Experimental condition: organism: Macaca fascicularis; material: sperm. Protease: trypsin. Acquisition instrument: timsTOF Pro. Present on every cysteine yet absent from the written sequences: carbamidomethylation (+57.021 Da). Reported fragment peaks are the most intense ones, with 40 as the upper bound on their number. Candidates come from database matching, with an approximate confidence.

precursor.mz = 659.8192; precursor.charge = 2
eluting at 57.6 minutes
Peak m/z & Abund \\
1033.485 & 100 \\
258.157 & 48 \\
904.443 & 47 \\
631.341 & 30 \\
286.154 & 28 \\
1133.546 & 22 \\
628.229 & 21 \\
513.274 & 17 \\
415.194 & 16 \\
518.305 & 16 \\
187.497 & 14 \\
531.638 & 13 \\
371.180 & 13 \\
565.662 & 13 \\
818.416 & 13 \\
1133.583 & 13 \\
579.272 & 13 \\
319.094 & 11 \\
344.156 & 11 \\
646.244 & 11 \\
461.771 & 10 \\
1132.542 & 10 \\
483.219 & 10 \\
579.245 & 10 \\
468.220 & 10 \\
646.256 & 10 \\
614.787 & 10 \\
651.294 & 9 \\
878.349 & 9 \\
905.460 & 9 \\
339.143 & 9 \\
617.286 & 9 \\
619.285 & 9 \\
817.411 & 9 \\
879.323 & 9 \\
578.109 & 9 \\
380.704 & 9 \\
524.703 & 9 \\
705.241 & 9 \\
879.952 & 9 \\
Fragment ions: 631.341 = y5; 817.411 = y6; 904.443 = y7; 1033.485 = y8; 286.154 = b2; 415.194 = b3; 258.157 = a2
Best match: WVESWNEQIK, 99%
Elemental formula: C61H87N15O18 | Theoretical neutral mass: 1317.6354 Da | Bond coverage: 4 of 9 | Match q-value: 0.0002 | Stretches of unproven order: W1-V2, N6-K10